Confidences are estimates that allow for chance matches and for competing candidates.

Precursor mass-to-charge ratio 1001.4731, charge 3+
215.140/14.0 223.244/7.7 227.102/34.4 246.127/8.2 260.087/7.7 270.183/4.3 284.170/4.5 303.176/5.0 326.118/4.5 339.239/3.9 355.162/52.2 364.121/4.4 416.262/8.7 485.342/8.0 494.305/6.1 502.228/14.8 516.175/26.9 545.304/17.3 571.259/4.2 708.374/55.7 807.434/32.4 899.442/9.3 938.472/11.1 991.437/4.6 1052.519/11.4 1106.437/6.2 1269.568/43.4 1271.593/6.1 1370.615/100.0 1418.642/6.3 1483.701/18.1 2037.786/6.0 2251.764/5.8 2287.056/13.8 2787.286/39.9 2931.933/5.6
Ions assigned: 303.176: y(2) +QR | 416.262: y(3) +I | 545.304: y(4) +E | 708.374: y(5) +Y | 807.434: y(6) +V | 938.472: y(7) +M | 1052.519: y(8) +N | 1269.568: y(10) +GC(cam) | 1370.615: y(11) +T | 1483.701: y(12) +I | 899.442: y(15)++ +DKA | 2287.056: y(19) | 215.140: b(2) +LT | 227.102: internal PE | 355.162: internal PEQ | 502.228: internal PEQF
ID: LTPEQFSEC(cam)LDKAITGC(cam)NMVYEIQR, secure, 99%
Modifications: carbamidomethylation on C9 and carbamidomethylation on C17; Theoretical neutral mass: 3001.3984 Da; Cleavages seen: 13 of 24; Precursor neutral mass: 3001.397 Da

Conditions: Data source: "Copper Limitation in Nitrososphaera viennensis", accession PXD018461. This one is from Nitrososphaera viennensis EN76. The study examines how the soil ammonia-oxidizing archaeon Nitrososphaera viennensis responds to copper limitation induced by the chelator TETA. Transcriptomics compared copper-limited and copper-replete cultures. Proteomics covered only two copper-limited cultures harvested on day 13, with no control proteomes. Protease used: trypsin. Note that the instrument was Q Exactive Plus. These are deconvoluted peaks, so an ion of higher charge, the precursor included, can appear at its 1+ m/z.